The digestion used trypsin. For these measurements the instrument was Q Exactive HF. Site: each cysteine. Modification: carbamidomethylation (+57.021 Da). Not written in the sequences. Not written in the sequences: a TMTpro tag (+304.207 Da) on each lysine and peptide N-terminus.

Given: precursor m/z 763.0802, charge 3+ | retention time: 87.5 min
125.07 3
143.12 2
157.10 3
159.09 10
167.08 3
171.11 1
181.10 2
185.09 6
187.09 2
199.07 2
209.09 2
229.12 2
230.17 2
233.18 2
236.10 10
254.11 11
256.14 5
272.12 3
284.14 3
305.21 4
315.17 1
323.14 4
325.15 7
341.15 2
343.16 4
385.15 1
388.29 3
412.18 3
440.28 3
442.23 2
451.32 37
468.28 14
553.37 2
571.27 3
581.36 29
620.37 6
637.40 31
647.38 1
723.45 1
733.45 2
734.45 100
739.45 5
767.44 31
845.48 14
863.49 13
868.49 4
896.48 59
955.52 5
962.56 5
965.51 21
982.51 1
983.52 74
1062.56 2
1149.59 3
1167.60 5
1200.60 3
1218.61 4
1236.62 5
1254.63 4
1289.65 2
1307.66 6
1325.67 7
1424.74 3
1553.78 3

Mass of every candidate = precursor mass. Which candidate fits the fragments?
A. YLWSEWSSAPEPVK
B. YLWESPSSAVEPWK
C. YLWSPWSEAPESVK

Option B: YLWESPSSAVEPWK. Matched ions (b and y): 5 for A, 15 for B and 5 for C.

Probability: 0.99
Identified fragments: 734.45: y3, 983.52: b5, 896.48: b4, 451.32: y1, 637.40: y2, 767.44: b3, 581.36: b2, 965.51: b5-18, 468.28: b1, 845.48: y4-18, 863.49: y4, 254.11: internal SPS-18, 159.09: immonium W, 1325.67: b9, 185.09: internal SP, 620.37: y2-17, 1307.66: b9-18, 955.52: a5, 256.14: internal PW-28, 1236.62: b8-18, 1167.60: b7, 739.45: a3, 962.56: y5, 305.21: whole tag, 343.16: internal PSSA, 868.49: a4, 1254.63: b8, 272.12: internal SPS, 284.14: internal PW, 157.10: internal SP-28, 1149.59: b7-18, 167.08: internal SP-18, 571.27: internal PSSAVE, 1553.78: b11, 1424.74: b10, 440.28: a1, 143.12: internal AV-28, 1062.56: b6-18, 442.23: internal PSSAV, 229.12: internal VE, 553.37: a2, 171.11: internal AV